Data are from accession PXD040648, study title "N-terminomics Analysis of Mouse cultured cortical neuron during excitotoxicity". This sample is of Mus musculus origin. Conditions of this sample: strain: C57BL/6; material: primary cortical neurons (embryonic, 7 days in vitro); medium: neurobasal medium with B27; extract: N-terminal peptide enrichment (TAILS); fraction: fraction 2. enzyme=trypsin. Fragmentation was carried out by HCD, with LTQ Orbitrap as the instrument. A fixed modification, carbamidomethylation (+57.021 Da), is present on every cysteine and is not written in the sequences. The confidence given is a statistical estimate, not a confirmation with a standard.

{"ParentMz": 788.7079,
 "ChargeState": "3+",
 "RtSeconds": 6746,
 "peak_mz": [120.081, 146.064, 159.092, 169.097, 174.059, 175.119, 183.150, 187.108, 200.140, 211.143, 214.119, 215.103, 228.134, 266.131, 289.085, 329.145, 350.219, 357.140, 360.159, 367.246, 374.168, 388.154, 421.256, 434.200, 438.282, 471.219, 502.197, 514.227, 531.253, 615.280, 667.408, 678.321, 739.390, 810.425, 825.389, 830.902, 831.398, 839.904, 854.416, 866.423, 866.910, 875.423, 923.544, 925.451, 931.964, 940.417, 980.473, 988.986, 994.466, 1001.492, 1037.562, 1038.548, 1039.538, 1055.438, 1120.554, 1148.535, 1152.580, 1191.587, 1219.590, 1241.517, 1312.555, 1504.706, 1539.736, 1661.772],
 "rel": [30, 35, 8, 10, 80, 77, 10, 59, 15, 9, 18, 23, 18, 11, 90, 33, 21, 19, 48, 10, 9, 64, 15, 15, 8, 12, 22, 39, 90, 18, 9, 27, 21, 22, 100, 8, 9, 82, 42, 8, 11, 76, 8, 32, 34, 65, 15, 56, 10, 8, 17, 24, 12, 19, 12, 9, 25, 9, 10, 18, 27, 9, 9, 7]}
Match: (+42.01)-MDVNLAPLRAWDDFFPGSDR - 99%
Mods: acetylation on the N-terminus | Chemical formula: C106H154N28O32S | Monoisotopic mass: 2363.1005 Da | Matched intensity: 83% | Protein match: PRA1 family protein 3 (Arl6ip5, Q8R5J9) | Protein positions: 1-20 | Residues the ladder does not order: P7-R9, S18-D19
Fragment ions: immonium F = 120.081, a1 = 146.064, immonium W = 159.092, internal-AP = 169.097, b1 = 174.059, y1 = 175.119, internal-PL-CO = 183.150, internal-DV-CO = 187.108, internal-NL-CO = 200.140, internal-PL = 211.143, internal-VN = 214.119, internal-DV = 215.103, internal-NL = 228.134, y5++ = 266.131, b2 = 289.085, internal-DVN = 329.145, internal-PGSD = 357.140, a3 = 360.159, internal-PLR = 367.246, b3 = 388.154, y4 = 434.200, internal-APLR = 438.282, b4 = 502.197, y5-NH3 = 514.227, y5 = 531.253, b5 = 615.280, y6 = 678.321, internal-PLRAWD = 739.390, y7 = 825.389, y14-H2O++ = 830.902, y14-H2O++ M+1 = 831.398, y14++ = 839.904, y15-H2O++ = 866.423, y15-NH3++ = 866.910, y15++ = 875.423, y16++ = 931.964, y8 = 940.417, y17-NH3++ = 980.473, y17++ = 988.986, b17++ = 994.466, y9 = 1055.438, y10 = 1241.517, y11 = 1312.555, b13 = 1539.736, y14-NH3 = 1661.772